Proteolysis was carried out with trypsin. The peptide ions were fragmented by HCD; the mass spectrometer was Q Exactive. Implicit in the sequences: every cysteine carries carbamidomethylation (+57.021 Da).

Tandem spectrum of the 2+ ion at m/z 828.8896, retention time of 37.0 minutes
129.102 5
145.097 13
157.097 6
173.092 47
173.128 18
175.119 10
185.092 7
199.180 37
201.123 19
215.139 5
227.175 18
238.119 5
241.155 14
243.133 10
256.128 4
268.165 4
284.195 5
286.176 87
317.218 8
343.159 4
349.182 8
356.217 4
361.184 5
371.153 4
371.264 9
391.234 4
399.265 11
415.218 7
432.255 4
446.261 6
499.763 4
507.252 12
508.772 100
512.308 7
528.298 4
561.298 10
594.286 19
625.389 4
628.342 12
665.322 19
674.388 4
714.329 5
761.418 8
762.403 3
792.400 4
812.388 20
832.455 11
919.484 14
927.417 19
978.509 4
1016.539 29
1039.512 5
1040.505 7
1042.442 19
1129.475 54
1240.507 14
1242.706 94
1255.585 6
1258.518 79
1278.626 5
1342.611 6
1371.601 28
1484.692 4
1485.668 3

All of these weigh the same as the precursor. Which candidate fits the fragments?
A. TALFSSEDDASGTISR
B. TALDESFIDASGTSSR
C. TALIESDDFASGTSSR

C, namely TALIESDDFASGTSSR. b and y ion matches: 5 for A, 10 for B and 15 for C.

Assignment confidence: very high
Annotation: 175.119 -> y1, 349.182 -> y3, 507.252 -> y5, 594.286 -> y6, 665.322 -> y7, 812.388 -> y8, 927.417 -> y9, 1042.442 -> y10, 1129.475 -> y11, 1258.518 -> y12, 1371.601 -> y13, 1484.692 -> y14, 173.092 -> b2, 286.176 -> b3, 528.298 -> b5, 1240.507 -> y12-H2O, 268.165 -> b3-H2O, 145.097 -> a2, 199.180 -> internal LI-CO, 215.139 -> internal IE-CO, 227.175 -> internal LI, 243.133 -> internal IE, 356.217 -> internal LIE